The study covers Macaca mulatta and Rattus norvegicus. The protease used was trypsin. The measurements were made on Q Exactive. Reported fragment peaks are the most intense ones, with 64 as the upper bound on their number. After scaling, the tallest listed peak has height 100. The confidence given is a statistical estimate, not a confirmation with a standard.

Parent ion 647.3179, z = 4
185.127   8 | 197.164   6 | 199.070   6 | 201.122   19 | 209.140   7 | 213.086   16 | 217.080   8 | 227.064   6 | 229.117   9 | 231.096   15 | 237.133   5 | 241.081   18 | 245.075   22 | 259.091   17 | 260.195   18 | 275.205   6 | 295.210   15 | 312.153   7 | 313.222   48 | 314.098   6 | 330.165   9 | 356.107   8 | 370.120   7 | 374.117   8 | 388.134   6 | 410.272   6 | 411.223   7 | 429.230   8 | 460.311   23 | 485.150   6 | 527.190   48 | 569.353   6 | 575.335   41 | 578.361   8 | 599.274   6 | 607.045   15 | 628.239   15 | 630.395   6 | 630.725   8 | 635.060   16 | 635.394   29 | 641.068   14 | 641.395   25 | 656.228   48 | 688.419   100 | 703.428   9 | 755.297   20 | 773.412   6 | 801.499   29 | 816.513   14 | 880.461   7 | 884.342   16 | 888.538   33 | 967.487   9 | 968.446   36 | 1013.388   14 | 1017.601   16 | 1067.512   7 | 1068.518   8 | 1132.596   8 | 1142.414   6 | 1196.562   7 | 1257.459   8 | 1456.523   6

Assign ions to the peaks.
260.195 = y2, 460.311 = y4, 575.335 = y5, 688.419 = y6, 801.499 = y7, 888.538 = y8, 1132.596 = y10, 313.222 = b3, 410.272 = b4, 968.446 = b10, 1067.512 = b11, 1196.562 = b12, 295.210 = b3-H2O, 312.153 = int ESI-H2O, 330.165 = int ESI, 356.107 = int EED-H2O, 370.120 = int EEE-H2O, 374.117 = int EED, 388.134 = int EEE, 429.230 = int SILD, 527.190 = int PPGCGD, 1068.518 = b11 iso1

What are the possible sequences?
KAIPPGCGDEVEEEDESILDTVIK (99%)

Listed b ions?
b3, b4, b10, b11 and b12.

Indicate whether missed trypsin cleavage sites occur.
n = 1; after K1.

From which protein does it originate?
Complexin-1 (CPLX1, H9FP10, Macaca mulatta), residues 99 to 122.

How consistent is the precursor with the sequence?
Calculated m/z 647.3177 implies an error of +0.3 ppm.